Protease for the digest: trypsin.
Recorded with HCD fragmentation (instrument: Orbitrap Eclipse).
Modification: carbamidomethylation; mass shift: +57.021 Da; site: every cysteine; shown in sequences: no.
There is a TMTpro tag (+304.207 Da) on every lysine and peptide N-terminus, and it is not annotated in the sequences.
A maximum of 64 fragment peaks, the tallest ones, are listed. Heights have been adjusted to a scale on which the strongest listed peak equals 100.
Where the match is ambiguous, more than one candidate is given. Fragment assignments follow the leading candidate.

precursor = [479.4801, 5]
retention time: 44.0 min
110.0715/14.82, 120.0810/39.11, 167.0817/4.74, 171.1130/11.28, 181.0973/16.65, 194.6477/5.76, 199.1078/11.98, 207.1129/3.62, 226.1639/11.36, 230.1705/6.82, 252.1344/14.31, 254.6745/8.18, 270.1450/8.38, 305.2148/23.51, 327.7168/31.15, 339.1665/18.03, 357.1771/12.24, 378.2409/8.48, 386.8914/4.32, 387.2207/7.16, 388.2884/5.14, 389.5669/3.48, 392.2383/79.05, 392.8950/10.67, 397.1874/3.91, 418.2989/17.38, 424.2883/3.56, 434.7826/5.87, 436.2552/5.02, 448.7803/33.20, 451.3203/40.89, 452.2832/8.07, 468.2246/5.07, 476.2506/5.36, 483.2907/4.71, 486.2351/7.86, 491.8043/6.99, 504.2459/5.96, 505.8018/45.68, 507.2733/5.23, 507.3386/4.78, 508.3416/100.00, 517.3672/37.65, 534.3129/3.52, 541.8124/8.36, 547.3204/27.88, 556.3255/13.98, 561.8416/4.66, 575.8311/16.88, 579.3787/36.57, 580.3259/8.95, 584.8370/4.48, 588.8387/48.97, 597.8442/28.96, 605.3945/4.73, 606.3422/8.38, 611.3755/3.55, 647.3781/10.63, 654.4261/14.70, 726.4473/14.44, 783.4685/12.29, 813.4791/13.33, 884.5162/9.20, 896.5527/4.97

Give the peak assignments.
451.3203 (y1 +K), 226.1639 (y1^2), 508.3416 (y2 +G), 254.6745 (y2^2), 579.3787 (y3 +A), 726.4473 (y4 +F), 813.4791 (y5 +S), 884.5162 (y6 +A), 541.8124 (y8^2 +PT), 418.2989 (b1 +I), 517.3672 (b2 +V), 654.4261 (b3 +H), 327.7168 (b3^2), 783.4685 (b4 +E), 392.2383 (b4^2), 896.5527 (b5 +L), 448.7803 (b5^2), 505.8018 (b6^2 +N), 556.3255 (b7^2 +T), 547.3204 (b7-18^2), 597.8442 (b8-18^2), 647.3781 (b9-18^2), 171.1130 (internal PT-28), 181.0973 (internal PT-18), 199.1078 (internal PT), 252.1344 (internal PTA-18), 270.1450 (internal PTA), 339.1665 (internal ELN-18), 357.1771 (internal ELN), 504.2459 (internal PTASF), 110.0715 (imm. H), 120.0810 (imm. F), 305.2148 (cleaved tag)

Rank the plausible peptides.
IVHELNTTVPTASFAGK
Assignment confidence: very high
Runners-up: n/a

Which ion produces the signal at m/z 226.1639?
The signal at m/z 226.1639 is annotated y1^2: the last residue (K), charge 2+.

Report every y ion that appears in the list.
y1, y2, y3, y4, y5, y6 and y8.

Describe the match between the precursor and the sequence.
The error is +1.2 ppm, given a calculated m/z of 479.4795.

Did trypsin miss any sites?
Zero missed sites.